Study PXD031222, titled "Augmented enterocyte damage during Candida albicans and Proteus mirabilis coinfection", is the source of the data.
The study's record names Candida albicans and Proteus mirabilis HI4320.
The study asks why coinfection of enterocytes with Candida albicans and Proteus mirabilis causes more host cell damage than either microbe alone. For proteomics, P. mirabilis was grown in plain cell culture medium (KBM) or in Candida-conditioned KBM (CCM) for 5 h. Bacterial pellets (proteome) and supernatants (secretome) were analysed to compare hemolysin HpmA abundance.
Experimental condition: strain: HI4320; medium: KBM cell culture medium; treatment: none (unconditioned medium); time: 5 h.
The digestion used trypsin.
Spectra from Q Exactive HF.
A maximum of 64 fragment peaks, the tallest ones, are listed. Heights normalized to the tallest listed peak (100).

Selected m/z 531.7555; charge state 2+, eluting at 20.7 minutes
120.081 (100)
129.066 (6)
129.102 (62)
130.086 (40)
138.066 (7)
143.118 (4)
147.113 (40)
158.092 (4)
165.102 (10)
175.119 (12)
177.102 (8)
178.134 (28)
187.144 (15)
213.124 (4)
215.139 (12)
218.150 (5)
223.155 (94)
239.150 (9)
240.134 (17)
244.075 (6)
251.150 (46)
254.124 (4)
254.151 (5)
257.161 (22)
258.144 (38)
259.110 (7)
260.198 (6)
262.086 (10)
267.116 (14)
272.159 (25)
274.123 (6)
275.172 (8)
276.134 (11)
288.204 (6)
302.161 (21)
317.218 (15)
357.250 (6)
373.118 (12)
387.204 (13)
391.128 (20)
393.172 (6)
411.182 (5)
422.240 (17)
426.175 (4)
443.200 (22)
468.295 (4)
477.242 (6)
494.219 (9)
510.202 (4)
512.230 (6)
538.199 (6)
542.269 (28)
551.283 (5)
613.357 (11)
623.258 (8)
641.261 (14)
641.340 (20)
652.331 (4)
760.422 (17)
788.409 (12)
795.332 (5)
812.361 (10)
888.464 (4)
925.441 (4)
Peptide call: HIC[Carbamidomethyl]TEFQK [99%]
Elemental formula: C46H71N13O14S
Calculated monoisotopic mass: 1061.4964 Da
Precursor error: +0.0 ppm
Explained intensity: 59%
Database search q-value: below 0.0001
Protein's organism: Proteus mirabilis
Peak identities: 147.11 = y1, 275.17 = y2, 422.24 = y3, 551.28 = y4, 652.33 = y5, 812.36 = y6, 925.44 = y7, 251.15 = b2, 411.18 = b3, 512.23 = b4, 129.10 = y1-18, 130.09 = y1-17, 257.16 = y2-18, 258.14 = y2-17, 795.33 = y6-17, 393.17 = b3-18, 494.22 = b4-18, 623.26 = b5-18, 223.16 = a2, 244.08 = int C[Carbamidomethyl]T-18, 262.09 = int C[Carbamidomethyl]T, 274.12 = int IC[Carbamidomethyl], 276.13 = int FQ, 373.12 = int C[Carbamidomethyl]TE-18, 391.13 = int C[Carbamidomethyl]TE, 538.20 = int C[Carbamidomethyl]TEF, 120.08 = imm(F)
Likely co-fragmented peptide: NRGDVVFQK (2+, m/z 531.79): 443.20 = b4, 542.27 = b5, 641.34 = b6, 788.41 = b7